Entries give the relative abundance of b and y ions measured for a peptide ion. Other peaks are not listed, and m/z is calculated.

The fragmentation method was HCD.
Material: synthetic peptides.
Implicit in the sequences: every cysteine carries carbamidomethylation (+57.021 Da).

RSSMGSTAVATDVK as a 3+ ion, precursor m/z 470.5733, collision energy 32
147.113	27	y1
181.108	6	y3(2+)
231.610	1	b4(2+)
244.140	2	b2
246.181	65	y2
260.121	8	b5(2+)
267.150	1	y5(2+)
316.684	3	y6(2+)
331.172	15	b3
361.208	12	y3
389.679	2	b8(2+)
519.234	46	b5
533.293	100	y5
606.266	25	b6
632.361	72	y6
703.398	31	y7
707.314	38	b7
778.351	46	b8
804.446	5	y8
877.420	4	b9
948.457	1	b10

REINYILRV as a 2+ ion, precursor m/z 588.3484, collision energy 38
118.086	3	y1
274.187	8	y2
286.151	10	b2
338.674	3	b5(2+)
387.271	6	y3
399.235	7	b3
500.355	6	y4
513.278	60	b4
529.809	16	b8(2+)
663.419	10	y5
676.341	100	b5
777.462	20	y6
789.425	63	b6
890.546	30	y7
902.509	39	b7
1019.588	27	y8

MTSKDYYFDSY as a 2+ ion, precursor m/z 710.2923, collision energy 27
182.081	85	y1
233.095	26	b2
269.113	100	y2
320.127	8	b3
384.140	11	y3
445.192	3	b7(2+)
448.222	5	b4
518.726	2	b8(2+)
531.209	6	y4
563.249	18	b5
576.239	16	b9(2+)
619.755	6	b10(2+)
694.272	4	y5
726.313	25	b6
857.335	1	y6
889.376	49	b7
1036.444	25	b8
1100.457	3	y8
1151.471	42	b9
1187.489	19	y9
1238.503	11	b10
1288.537	11	y10

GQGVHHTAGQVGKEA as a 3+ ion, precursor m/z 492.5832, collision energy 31
186.087	66	b2
219.098	7	y2
243.109	19	b3
252.145	2	y5(2+)
308.651	3	b6(2+)
342.177	4	b4
347.193	9	y3
359.175	12	b7(2+)
394.694	20	b8(2+)
404.214	40	y4
423.204	13	b9(2+)
479.236	8	b5
487.234	62	b10(2+)
499.257	13	y10(2+)
503.282	26	y5
536.768	20	b11(2+)
565.279	12	b12(2+)
567.786	33	y11(2+)
616.295	9	b6
617.320	12	y12(2+)
629.326	8	b13(2+)
631.341	4	y6
645.831	100	y13(2+)
688.362	28	y7
693.847	4	b14(2+)
759.400	11	y8
788.380	14	b8
845.401	7	b9
860.447	11	y9
973.460	7	b10
997.506	8	y10
1072.528	5	b11
1129.550	4	b12

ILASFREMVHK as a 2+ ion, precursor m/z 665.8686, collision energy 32
147.113	38	y1
227.175	37	b2
284.172	52	y2
298.213	5	b3
517.266	9	y8(2+)
552.785	17	y9(2+)
592.816	21	b10(2+)
609.327	27	y10(2+)
688.414	6	b6
817.457	7	b7
948.497	31	b8
1033.525	16	y8
1047.566	100	b9
1104.562	61	y9
1184.625	34	b10
1217.646	13	y10

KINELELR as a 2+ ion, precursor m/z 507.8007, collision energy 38
175.119	19	y1
242.186	3	b2
288.203	30	y2
356.229	1	b3
417.246	5	y3
530.330	18	y4
659.372	13	y5
727.398	1	b6
773.415	100	y6
886.499	57	y7

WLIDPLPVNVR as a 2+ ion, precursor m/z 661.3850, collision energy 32
175.119	2	y1
292.679	2	y5(2+)
300.171	41	b2
397.748	4	y7(2+)
413.255	2	b3
528.282	4	b4
584.352	21	y5
697.436	3	y6
794.488	100	y7
909.515	21	y8
1022.599	20	y9
1135.683	3	y10

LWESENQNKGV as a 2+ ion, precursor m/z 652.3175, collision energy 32
300.171	89	b2
303.203	36	y3
417.246	28	y4
429.213	13	b3
659.347	21	y6
759.331	11	b6
875.422	70	y8
887.389	12	b7
1004.464	100	y9
1190.544	16	y10

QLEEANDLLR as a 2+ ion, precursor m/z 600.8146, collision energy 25
175.119	30	y1
242.150	31	b2
288.203	22	y2
371.193	11	b3
401.287	22	y3
415.722	5	y7(2+)
480.243	10	y8(2+)
500.235	3	b4
516.314	27	y4
536.785	2	y9(2+)
630.357	73	y5
701.394	86	y6
830.437	72	y7
959.479	100	y8
1072.563	8	y9

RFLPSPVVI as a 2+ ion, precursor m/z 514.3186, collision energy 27
132.102	10	y1
231.170	43	y2
349.703	13	b6(2+)
399.237	4	b7(2+)
417.261	4	b3
427.292	4	y4
448.771	2	b8(2+)
514.314	4	b4
601.346	21	b5
611.376	1	y6
797.467	100	b7
896.535	18	b8

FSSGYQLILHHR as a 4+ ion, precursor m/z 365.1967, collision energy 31
175.119	62	y1
225.122	55	y3(2+)
235.108	22	b2
281.664	44	y4(2+)
312.178	69	y2
322.140	1	b3
338.206	38	y5(2+)
379.161	15	b4
394.748	21	y6(2+)
449.237	100	y3
458.777	1	y7(2+)
542.225	8	b5
562.321	99	y4
675.405	26	y5
788.489	4	y6

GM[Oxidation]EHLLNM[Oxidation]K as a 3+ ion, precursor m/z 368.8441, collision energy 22
147.113	6	y1
205.064	14	b2
236.086	3	b4(2+)
294.148	8	y2
317.683	15	y5(2+)
386.213	16	y6(2+)
408.191	60	y3
450.734	100	y7(2+)
471.166	15	b4
521.275	49	y4
524.252	31	y8(2+)
584.250	8	b5
634.359	22	y5